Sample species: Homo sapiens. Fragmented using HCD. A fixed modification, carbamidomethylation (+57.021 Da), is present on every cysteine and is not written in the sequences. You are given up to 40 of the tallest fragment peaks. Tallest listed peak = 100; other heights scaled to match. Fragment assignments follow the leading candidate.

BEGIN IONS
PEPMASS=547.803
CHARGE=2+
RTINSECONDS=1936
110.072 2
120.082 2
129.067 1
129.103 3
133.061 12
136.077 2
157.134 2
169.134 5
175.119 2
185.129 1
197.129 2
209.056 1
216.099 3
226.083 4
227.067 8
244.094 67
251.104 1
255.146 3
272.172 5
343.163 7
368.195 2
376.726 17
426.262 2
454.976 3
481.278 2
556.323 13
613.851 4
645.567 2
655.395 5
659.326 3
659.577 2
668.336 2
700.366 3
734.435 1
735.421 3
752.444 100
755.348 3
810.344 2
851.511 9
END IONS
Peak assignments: 175.12 y1 | 272.17 y2 | 556.32 y5 | 655.40 y6 | 752.44 y7 | 376.73 y7++ | 851.51 y8 | 426.26 y8++ | 244.09 b2 | 343.16 b3 | 255.15 y2-NH3 | 735.42 y7-NH3 | 226.08 b2-H2O | 227.07 b2-NH3 | 216.10 a2 | 169.13 int VP-CO | 197.13 int VP | 368.20 int PVGN | 481.28 int PVGNI
Leading candidate: DQVPVGNIPR - secure, 99%
Modifications: none
Elemental formula: C47H79N15O15
Theoretical neutral mass: 1093.5880 Da
Neutral mass: 1093.591 Da
Stretches of unproven order: D1-Q2, G6-I8